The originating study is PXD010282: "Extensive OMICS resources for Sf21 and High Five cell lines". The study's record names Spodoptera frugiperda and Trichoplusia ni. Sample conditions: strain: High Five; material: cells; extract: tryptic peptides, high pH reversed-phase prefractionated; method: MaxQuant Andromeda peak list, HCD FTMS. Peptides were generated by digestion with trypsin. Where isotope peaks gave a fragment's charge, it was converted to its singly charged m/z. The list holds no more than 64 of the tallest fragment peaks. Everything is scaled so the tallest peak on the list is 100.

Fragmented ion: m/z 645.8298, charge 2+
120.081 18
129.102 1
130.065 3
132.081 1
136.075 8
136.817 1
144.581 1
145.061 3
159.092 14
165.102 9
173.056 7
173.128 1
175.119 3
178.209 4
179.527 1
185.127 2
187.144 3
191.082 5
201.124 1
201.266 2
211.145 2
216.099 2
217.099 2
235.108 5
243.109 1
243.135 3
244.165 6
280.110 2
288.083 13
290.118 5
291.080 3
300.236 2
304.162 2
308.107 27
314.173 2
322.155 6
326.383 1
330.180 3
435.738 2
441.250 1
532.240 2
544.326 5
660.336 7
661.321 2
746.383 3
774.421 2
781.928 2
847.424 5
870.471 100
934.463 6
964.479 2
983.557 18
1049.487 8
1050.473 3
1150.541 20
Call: FC[Carbamidomethyl]IPIINEER (0.99)
Mods: carbamidomethylation on C2
Formula: C57H91N15O17S
Precursor error: +1.0 ppm
Explained intensity: 52%
Backbone bonds with an ion: 5 of 9
Protein match: DNA replication complex GINS protein SLD5 (LOC113492695, A0A7E5VCT8)
Residues: 101-110
Organism: Trichoplusia ni
Observed mass: 1289.645 Da
Interpreted peaks:
y1+	175.119
y2+	304.162
y5+	660.336
y7+	870.471
y7++	435.738
y8+	983.557
b2+	308.107
y5-NH3++	322.155
a2+	280.110
int(IP)	211.145
imm F	120.081